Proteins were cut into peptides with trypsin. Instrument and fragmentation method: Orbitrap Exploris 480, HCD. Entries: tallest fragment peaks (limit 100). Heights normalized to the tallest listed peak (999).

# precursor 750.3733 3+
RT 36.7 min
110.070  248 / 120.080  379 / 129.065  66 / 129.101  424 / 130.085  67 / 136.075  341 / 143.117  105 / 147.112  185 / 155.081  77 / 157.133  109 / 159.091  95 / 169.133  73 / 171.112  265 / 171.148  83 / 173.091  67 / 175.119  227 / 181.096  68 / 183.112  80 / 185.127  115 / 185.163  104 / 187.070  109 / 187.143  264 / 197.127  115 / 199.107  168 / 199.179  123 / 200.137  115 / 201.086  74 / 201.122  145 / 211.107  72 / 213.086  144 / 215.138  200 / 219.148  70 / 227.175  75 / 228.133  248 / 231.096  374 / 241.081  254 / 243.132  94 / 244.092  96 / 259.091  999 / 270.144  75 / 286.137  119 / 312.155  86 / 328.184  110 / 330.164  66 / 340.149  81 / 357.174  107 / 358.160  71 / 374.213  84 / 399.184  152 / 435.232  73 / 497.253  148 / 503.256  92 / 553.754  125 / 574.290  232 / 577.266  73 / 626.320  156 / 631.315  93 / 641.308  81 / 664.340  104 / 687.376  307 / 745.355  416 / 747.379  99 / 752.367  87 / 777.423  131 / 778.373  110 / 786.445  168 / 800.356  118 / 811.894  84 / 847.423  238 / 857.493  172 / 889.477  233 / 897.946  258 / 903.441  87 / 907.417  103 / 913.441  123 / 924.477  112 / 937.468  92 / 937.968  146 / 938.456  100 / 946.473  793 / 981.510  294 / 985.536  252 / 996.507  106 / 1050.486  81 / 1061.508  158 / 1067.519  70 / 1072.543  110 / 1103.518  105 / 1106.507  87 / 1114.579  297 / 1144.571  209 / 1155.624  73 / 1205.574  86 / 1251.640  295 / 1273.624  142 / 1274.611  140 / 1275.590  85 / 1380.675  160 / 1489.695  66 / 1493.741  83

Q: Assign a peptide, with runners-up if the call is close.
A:
1. EEVPTAELEHEQAVLAEQAR [0.99]

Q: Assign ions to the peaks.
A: [(110.070, "imm(H)"), (143.117, "internal AV-CO"), (155.081, "internal TA-H2O"), (157.133, "internal LA-CO"), (169.133, "internal VP-CO"), (171.112, "internal AV"), (173.091, "internal TA"), (175.119, "y1"), (181.096, "internal PT-H2O"), (185.127, "internal LA"), (197.127, "internal VP"), (199.107, "internal PT"), (201.086, "internal AE"), (215.138, "internal EL-CO"), (231.096, "a2"), (241.081, "b2-H2O"), (243.132, "internal EL"), (259.091, "b2"), (270.144, "internal PTA"), (330.164, "a3"), (340.149, "b3-H2O"), (358.160, "b3"), (374.213, "y3"), (399.184, "internal PTAE"), (503.256, "y4"), (574.290, "y5"), (626.320, "y11++"), (631.315, "y17+++"), (641.308, "internal PTAELE"), (664.340, "y18+++"), (687.376, "y6"), (747.379, "y13++"), (786.445, "y7"), (811.894, "y14++"), (847.423, "y15++"), (857.493, "y8"), (897.946, "y16++"), (937.468, "y17-H2O++"), (937.968, "y17-NH3++"), (938.456, "b17++"), (946.473, "y17++"), (985.536, "y9"), (1114.579, "y10"), (1251.640, "y11"), (1380.675, "y12"), (1493.741, "y13")]